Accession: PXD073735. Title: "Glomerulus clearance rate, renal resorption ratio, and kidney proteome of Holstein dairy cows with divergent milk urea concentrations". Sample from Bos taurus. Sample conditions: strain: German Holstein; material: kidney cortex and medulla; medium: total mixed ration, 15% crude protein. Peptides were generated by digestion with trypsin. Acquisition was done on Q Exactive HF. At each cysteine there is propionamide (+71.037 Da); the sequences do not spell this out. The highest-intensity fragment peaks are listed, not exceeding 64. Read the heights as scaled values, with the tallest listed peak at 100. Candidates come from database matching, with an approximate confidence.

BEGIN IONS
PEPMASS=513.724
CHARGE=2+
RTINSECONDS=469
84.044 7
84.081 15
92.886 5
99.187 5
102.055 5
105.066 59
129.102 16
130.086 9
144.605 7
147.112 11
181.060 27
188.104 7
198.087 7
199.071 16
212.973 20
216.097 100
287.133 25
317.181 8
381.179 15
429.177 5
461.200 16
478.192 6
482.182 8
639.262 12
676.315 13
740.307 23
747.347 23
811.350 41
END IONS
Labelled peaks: y1 at 147.112; y3 at 381.179; y5 at 639.262; y6 at 740.307; y7 at 811.350; b2 at 216.097; b3 at 287.133; y1-H2O at 129.102; y1-NH3 at 130.086; y3-CH4SO at 317.181; y6-CH4SO at 676.315; y7-CH4SO at 747.347; y8-H2O(2+) at 461.200; b2-H2O at 198.087; b2-NH3 at 199.071; a2 at 188.104; imm(E-H2O) at 84.044; imm(K-NH3) at 84.081; imm(E) at 102.055
Peptide matches:
1) SQATEESM[Oxidation]K - very high
Molecular formula: C39H67N11O19S
Calculated mass: 1025.4335 Da
Bond coverage: 5 of 8
Protein's organism: Bos taurus
Stretches of unproven order: S1-Q2, S7-M8